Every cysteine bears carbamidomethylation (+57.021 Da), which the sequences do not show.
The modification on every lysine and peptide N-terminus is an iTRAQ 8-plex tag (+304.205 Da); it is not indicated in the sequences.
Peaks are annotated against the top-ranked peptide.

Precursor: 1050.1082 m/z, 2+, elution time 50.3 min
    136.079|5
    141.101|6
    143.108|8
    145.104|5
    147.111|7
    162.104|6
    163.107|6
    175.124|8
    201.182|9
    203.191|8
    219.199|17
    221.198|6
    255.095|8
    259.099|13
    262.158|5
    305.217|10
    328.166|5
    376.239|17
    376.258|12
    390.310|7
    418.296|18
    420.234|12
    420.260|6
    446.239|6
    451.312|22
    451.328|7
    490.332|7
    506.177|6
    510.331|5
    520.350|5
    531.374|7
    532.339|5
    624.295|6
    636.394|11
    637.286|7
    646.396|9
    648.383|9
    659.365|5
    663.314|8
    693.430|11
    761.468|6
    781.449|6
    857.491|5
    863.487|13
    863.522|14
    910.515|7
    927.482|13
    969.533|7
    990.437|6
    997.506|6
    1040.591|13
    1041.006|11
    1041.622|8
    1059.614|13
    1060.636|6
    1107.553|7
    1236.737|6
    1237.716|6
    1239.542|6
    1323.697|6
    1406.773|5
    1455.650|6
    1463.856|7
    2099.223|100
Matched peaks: y1 +K at 451.312, y5 at 863.522, y7 +PV at 1059.614, y11 at 1463.856, b3 +ALF at 636.394, b4 +G at 693.430, b7 +SFL at 1040.591, b9 +PV at 1236.737, prec-NH3++ at 1041.622, prec at 2099.223
Proposed sequence: ALFGSFLPVPSLDK (prob. 0.85)
Calculated monoisotopic mass: 2098.2288 Da | Precursor error: -12.8 ppm | Matched intensity: 33% | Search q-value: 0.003 | Residues the ladder does not order: A1-F3, S5-L7, P8-V9, P10-D13

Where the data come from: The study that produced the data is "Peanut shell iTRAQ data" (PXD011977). Sample species: Arachis hypogaea. Sample conditions: run type: fraction series; material: shell; extract: high-pH reversed-phase peptide fraction; itraq channels: mixed treatment conditions. The sample was digested using trypsin. Run on TripleTOF 5600.